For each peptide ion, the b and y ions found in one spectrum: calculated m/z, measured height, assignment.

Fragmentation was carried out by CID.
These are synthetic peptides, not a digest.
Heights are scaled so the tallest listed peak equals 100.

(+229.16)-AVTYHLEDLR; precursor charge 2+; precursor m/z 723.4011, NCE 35
288.203 (Intensität 62) [y_2]
301.207 (Intensität 8) [b_1]
400.276 (Intensität 8) [b_2]
401.226 (Intensität 8) [b_5++]
403.230 (Intensität 5) [y_3]
457.768 (Intensität 4) [b_6++]
473.243 (Intensität 1) [y_7++]
501.323 (Intensität 8) [b_3]
522.290 (Intensität 6) [b_7++]
532.273 (Intensität 1) [y_4]
573.301 (Intensität 1) [y_9++]
579.803 (Intensität 29) [b_8++]
636.345 (Intensität 9) [b_9++]
645.357 (Intensität 8) [y_5]
664.387 (Intensität 15) [b_4]
782.416 (Intensität 9) [y_6]
801.446 (Intensität 12) [b_5]
914.530 (Intensität 7) [b_6]
945.479 (Intensität 7) [y_7]
1043.572 (Intensität 10) [b_7]
1046.526 (Intensität 14) [y_8]
1145.595 (Intensität 10) [y_9]
1158.599 (Intensität 100) [b_8]
1271.683 (Intensität 6) [b_9]

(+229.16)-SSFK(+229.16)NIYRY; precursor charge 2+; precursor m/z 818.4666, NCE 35
317.202 (Intensität 4) [b_1]
338.182 (Intensität 3) [y_2]
404.234 (Intensität 3) [b_2]
454.784 (Intensität 2) [b_4++]
501.246 (Intensität 5) [y_3]
511.805 (Intensität 12) [b_5++]
543.319 (Intensität 3) [y_6++]
551.303 (Intensität 2) [b_3]
568.347 (Intensität 14) [b_6++]
614.330 (Intensität 4) [y_4]
616.853 (Intensität 4) [y_7++]
649.879 (Intensität 24) [b_7++]
660.369 (Intensität 6) [y_8++]
728.373 (Intensität 100) [y_5]
908.561 (Intensität 7) [b_4]
1022.604 (Intensität 7) [b_5]
1085.630 (Intensität 4) [y_6]
1135.688 (Intensität 7) [b_6]
1232.699 (Intensität 5) [y_7]
1298.751 (Intensität 5) [b_7]
1319.731 (Intensität 9) [y_8]

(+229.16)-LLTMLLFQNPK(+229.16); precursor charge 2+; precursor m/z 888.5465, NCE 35
343.254 (Intensität 19) [b_1]
376.276 (Intensität 100) [y_1]
456.338 (Intensität 19) [b_2]
473.328 (Intensität 58) [y_2]
488.295 (Intensität 2) [y_6++]
557.386 (Intensität 23) [b_3]
587.371 (Intensität 12) [y_3]
660.881 (Intensität 6) [y_9++]
688.427 (Intensität 35) [b_4]
715.430 (Intensität 13) [y_4]
717.423 (Intensität 3) [y_10++]
801.511 (Intensität 45) [b_5]
862.498 (Intensität 37) [y_5]
914.595 (Intensität 33) [b_6]
975.582 (Intensität 28) [y_6]
1061.663 (Intensität 22) [b_7]
1088.667 (Intensität 33) [y_7]
1189.722 (Intensität 20) [b_8]
1219.707 (Intensität 19) [y_8]
1303.765 (Intensität 30) [b_9]
1320.755 (Intensität 19) [y_9]
1400.817 (Intensität 33) [b_10]
1433.839 (Intensität 12) [y_10]

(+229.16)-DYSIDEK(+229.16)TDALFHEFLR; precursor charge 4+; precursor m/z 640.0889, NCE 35
288.203 (Intensität 3) [y_2]
345.197 (Intensität 4) [b_1]
351.190 (Intensität 22) [y_5++]
424.724 (Intensität 17) [y_6++]
435.271 (Intensität 16) [y_3]
481.266 (Intensität 3) [y_7++]
508.260 (Intensität 4) [b_2]
516.785 (Intensität 34) [y_8++]
535.970 (Intensität 6) [y_11+++]
564.314 (Intensität 42) [y_4]
574.298 (Intensität 6) [y_9++]
578.984 (Intensität 36) [y_12+++]
595.292 (Intensität 14) [b_3]
617.326 (Intensität 4) [y_13+++]
624.822 (Intensität 8) [y_10++]
655.021 (Intensität 1) [y_14+++]
655.356 (Intensität 17) [b_7++]
665.347 (Intensität 16) [b_13+++]
684.032 (Intensität 3) [y_15+++]
701.373 (Intensität 50) [y_5]
705.879 (Intensität 3) [b_8++]
708.377 (Intensität 31) [b_4]
738.386 (Intensität 3) [y_16+++]
757.384 (Intensität 10) [b_15+++]
763.393 (Intensität 100) [b_9++]
795.079 (Intensität 9) [b_16+++]
798.911 (Intensität 72) [b_10++]
803.451 (Intensität 4) [y_11++]
823.404 (Intensität 22) [b_5]
848.441 (Intensität 28) [y_6]
855.454 (Intensität 77) [b_11++]
867.972 (Intensität 2) [y_12++]
925.486 (Intensität 5) [y_13++]
928.988 (Intensität 50) [b_12++]
952.446 (Intensität 3) [b_6]
961.525 (Intensität 6) [y_7]
1032.562 (Intensität 4) [y_8]
1147.589 (Intensität 1) [y_9]

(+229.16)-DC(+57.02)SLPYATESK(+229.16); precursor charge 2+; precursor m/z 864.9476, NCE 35
345.197 (Intensität 9) [b_1]
376.276 (Intensität 5) [y_1]
463.308 (Intensität 19) [y_2]
464.253 (Intensität 2) [y_6++]
505.228 (Intensität 7) [b_2]
592.350 (Intensität 36) [y_3]
693.398 (Intensität 16) [y_4]
705.344 (Intensität 58) [b_4]
764.435 (Intensität 13) [y_5]
802.397 (Intensität 3) [b_5]
927.498 (Intensität 5) [y_6]
965.460 (Intensität 10) [b_6]
1024.551 (Intensität 100) [y_7]
1036.497 (Intensität 10) [b_7]
1137.545 (Intensität 13) [b_8]
1224.667 (Intensität 7) [y_9]
1266.587 (Intensität 12) [b_9]
1353.619 (Intensität 3) [b_10]
1384.698 (Intensität 10) [y_10]

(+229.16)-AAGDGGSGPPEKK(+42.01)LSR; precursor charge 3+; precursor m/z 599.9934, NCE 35
175.119 (Intensität 3) [y_1]
262.151 (Intensität 5) [y_2]
273.174 (Intensität 3) [y_4++]
301.207 (Intensität 8) [b_1]
337.221 (Intensität 6) [y_5++]
372.244 (Intensität 7) [b_2]
375.235 (Intensität 11) [y_3]
429.266 (Intensität 9) [b_3]
450.269 (Intensität 21) [y_7++]
527.306 (Intensität 49) [y_9++]
544.293 (Intensität 100) [b_4]
545.341 (Intensität 33) [y_4]
570.822 (Intensität 44) [y_10++]
627.844 (Intensität 57) [y_12++]
658.336 (Intensität 24) [b_6]
673.436 (Intensität 13) [y_5]
685.357 (Intensität 2) [y_13++]
712.373 (Intensität 15) [b_13++]
713.868 (Intensität 6) [y_14++]
745.368 (Intensität 25) [b_7]
749.386 (Intensität 15) [y_15++]
768.915 (Intensität 14) [b_14++]
802.389 (Intensität 68) [b_8]
812.431 (Intensität 14) [b_15++]
899.531 (Intensität 45) [y_7]
996.495 (Intensität 11) [b_10]
1053.605 (Intensität 4) [y_9]
1125.537 (Intensität 3) [b_11]

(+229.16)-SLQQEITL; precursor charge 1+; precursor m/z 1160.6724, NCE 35
430.286 (Intensität 6) [b_2]
558.345 (Intensität 15) [b_3]
686.403 (Intensität 20) [b_4]
815.446 (Intensität 97) [b_5]
928.530 (Intensität 100) [b_6]
1029.578 (Intensität 62) [b_7]

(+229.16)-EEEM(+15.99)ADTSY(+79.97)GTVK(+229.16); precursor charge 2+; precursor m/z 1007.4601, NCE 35
359.213 (Intensität 14) [b_1]
376.276 (Intensität 45) [y_1]
475.344 (Intensität 14) [y_2]
488.255 (Intensität 23) [b_2]
576.392 (Intensität 5) [y_3]
590.278 (Intensität 2) [y_8++]
617.298 (Intensität 39) [b_3]
633.413 (Intensität 17) [y_4]
764.333 (Intensität 13) [b_4]
835.370 (Intensität 18) [b_5]
876.443 (Intensität 9) [y_5]
950.397 (Intensität 97) [b_6]
963.475 (Intensität 20) [y_6]
1051.445 (Intensität 8) [b_7]
1064.523 (Intensität 100) [y_7]
1138.477 (Intensität 4) [b_8]
1179.550 (Intensität 20) [y_8]
1250.587 (Intensität 15) [y_9]
1381.507 (Intensität 4) [b_9]
1397.622 (Intensität 10) [y_10]
1438.528 (Intensität 2) [b_10]
1526.665 (Intensität 3) [y_11]
1539.576 (Intensität 3) [b_11]
1638.644 (Intensität 13) [b_12]
1655.707 (Intensität 2) [y_12]

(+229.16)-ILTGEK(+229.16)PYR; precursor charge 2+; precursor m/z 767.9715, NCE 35
343.254 (Intensität 46) [b_1]
396.750 (Intensität 8) [y_4++]
435.235 (Intensität 25) [y_3]
456.338 (Intensität 33) [b_2]
489.782 (Intensität 9) [y_6++]
540.306 (Intensität 6) [y_7++]
550.858 (Intensität 10) [b_6++]
557.386 (Intensität 26) [b_3]
596.848 (Intensität 20) [y_8++]
599.384 (Intensität 2) [b_7++]
614.407 (Intensität 9) [b_4]
680.916 (Intensität 23) [b_8++]
743.450 (Intensität 100) [b_5]
792.493 (Intensität 83) [y_4]
921.536 (Intensität 15) [y_5]
978.557 (Intensität 42) [y_6]
1079.605 (Intensität 57) [y_7]
1100.708 (Intensität 23) [b_6]
1192.689 (Intensität 83) [y_8]
1197.761 (Intensität 1) [b_7]
1360.824 (Intensität 18) [b_8]

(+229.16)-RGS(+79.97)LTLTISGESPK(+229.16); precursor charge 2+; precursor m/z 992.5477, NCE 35
376.276 (Intensität 29) [y_1]
386.271 (Intensität 6) [b_1]
443.293 (Intensität 5) [b_2]
473.328 (Intensität 40) [y_2]
524.298 (Intensität 3) [y_8++]
560.361 (Intensität 100) [y_3]
576.323 (Intensität 3) [b_8++]
580.840 (Intensität 5) [y_9++]
619.839 (Intensität 4) [b_9++]
631.364 (Intensität 2) [y_10++]
648.350 (Intensität 1) [b_10++]
689.403 (Intensität 6) [y_4]
723.375 (Intensität 3) [b_4]
746.425 (Intensität 20) [y_5]
756.387 (Intensität 1) [b_12++]
771.405 (Intensität 4) [y_12++]
799.916 (Intensität 2) [y_13++]
804.913 (Intensität 12) [b_13++]
824.423 (Intensität 4) [b_5]
833.457 (Intensität 26) [y_6]
937.507 (Intensität 25) [b_6]
946.541 (Intensität 33) [y_7]
1038.555 (Intensität 3) [b_7]
1047.588 (Intensität 18) [y_8]
1151.639 (Intensität 7) [b_8]
1160.672 (Intensität 13) [y_9]
1238.671 (Intensität 1) [b_9]
1261.720 (Intensität 9) [y_10]
1295.692 (Intensität 1) [b_10]
1374.804 (Intensität 6) [y_11]
1424.735 (Intensität 9) [b_11]
1511.767 (Intensität 5) [b_12]
1541.802 (Intensität 2) [y_12]
1598.824 (Intensität 2) [y_13]
1608.820 (Intensität 4) [b_13]

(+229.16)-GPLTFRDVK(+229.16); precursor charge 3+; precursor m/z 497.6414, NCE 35
188.642 (Intensität 3) [y_1++]
287.192 (Intensität 26) [b_1]
373.740 (Intensität 8) [y_4++]
376.276 (Intensität 82) [y_1]
384.244 (Intensität 5) [b_2]
447.274 (Intensität 10) [y_5++]
451.276 (Intensität 62) [b_6++]
475.344 (Intensität 90) [y_2]
508.790 (Intensität 100) [b_7++]
554.340 (Intensität 15) [y_7++]
558.324 (Intensität 15) [b_8++]
590.371 (Intensität 79) [y_3]
598.376 (Intensität 67) [b_4]
602.866 (Intensität 38) [y_8++]
745.445 (Intensität 21) [b_5]
746.472 (Intensität 10) [y_4]
1016.573 (Intensität 3) [b_7]